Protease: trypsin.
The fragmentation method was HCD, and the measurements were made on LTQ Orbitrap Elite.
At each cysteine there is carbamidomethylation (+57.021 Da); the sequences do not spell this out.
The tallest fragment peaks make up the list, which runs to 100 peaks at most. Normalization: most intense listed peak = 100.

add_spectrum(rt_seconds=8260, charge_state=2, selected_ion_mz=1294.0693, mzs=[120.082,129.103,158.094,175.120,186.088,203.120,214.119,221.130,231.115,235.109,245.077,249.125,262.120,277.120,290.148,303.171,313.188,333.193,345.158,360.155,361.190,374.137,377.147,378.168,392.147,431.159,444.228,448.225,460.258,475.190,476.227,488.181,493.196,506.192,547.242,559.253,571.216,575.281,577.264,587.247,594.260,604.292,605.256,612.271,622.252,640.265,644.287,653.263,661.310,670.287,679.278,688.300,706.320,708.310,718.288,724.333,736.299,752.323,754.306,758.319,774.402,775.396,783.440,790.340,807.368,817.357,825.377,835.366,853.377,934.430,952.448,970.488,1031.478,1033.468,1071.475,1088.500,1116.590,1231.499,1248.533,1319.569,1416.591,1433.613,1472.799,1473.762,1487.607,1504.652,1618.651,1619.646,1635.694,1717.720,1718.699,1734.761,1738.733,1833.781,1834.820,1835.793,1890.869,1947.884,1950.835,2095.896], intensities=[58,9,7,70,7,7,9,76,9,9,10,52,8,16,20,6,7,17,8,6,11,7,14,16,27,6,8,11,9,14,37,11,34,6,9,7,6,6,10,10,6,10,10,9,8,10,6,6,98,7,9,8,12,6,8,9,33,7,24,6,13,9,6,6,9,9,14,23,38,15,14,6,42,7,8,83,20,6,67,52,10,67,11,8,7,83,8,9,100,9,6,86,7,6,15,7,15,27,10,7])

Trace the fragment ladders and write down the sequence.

The neutral mass calculated from the precursor m/z 1294.0693 and charge 2+ is 2586.124 Da.

y ions: C-terminus first, starting mass water plus a proton (19.018):
y1 175.120: +156.102 = R
y2 290.148: +115.028 = D
y3 476.227: +186.079 = W
y4 604.292: +128.065 = Q
y5 661.310: +57.018 = G
y6 774.402: +113.092 = L/I
y7 934.430: +160.028 = C(+57.02)
y8 1031.478: +97.048 = P
y9 1088.500: +57.022 = G
y10 1248.533: +160.033 = C(+57.02)
y11 1319.569: +71.036 = A
y12 1433.613: +114.044 = N
y13 1504.652: +71.039 = A
y14 1635.694: +131.042 = M
y15 1734.761: +99.067 = V
y? 1890.869: +156.108 = perhaps R, or G + V (order unknown)
y? 1947.884: +57.015 = G
The gap from the last y ion to the whole peptide (MH+) is 639.25, which corresponds to a gap (residues unknown)

b series, read from the N-terminus, beginning at a proton (1.007):
b2 249.125: +248.118 = perhaps F + T (order unknown)
b3 378.168: +129.043 = E
b4 493.196: +115.028 = D
b5 640.265: +147.069 = F
b? 754.306: +114.041 = a mass that would fit N, or G + G
b? 853.377: +99.071 = V
b? 952.448: +99.071 = V

Given the precursor mass, the b ion at 754.306 and the y ion at 1890.869 break bonds that are 57.04 apart: G

These singly charged ions give only part of the sequence: (248.118 Da)EDFGGVVMANACGPCLGQWDR. L is written for L/I.

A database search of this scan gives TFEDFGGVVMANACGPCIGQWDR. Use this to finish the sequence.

248.118 Da is TF, whose residues add up to 248.116.
The peptide's calculated mass is 2586.109 Da.

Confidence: 0.99
Labelled peaks:
- imm F, 120.082
- y1-NH3, 158.094
- y1, 175.120
- int AN, 186.088
- int GGV, 214.119
- a2, 221.130
- b2-H2O, 231.115
- int ED, 245.077
- b2, 249.125
- int FGG, 262.120
- int FE, 277.120
- y2, 290.148
- int GGVV, 313.188
- b3-H2O, 360.155
- int FGGV, 361.190
- int FED-H2O, 374.137
- int DFGG, 377.147
- b3, 378.168
- int FED, 392.147
- b4-H2O, 475.190
- y3, 476.227
- b4, 493.196
- y4, 604.292
- a5, 612.271
- b5-H2O, 622.252
- b5, 640.265
- y5-NH3, 644.287
- y5, 661.310
- b6-H2O, 679.278
- y12-H2O^2, 708.310
- b7-H2O, 736.299
- b7, 754.306
- y6, 774.402
- a8, 825.377
- b8-H2O, 835.366
- b8, 853.377
- y7, 934.430
- b9, 952.448
- y8, 1031.478
- y9-NH3, 1071.475
- y9, 1088.500
- y10-NH3, 1231.499
- y10, 1248.533
- y11, 1319.569
- y12-NH3, 1416.591
- y12, 1433.613
- y13, 1504.652
- y14, 1635.694
- y15-NH3, 1717.720
- y15, 1734.761
- y17, 1890.869
- y18, 1947.884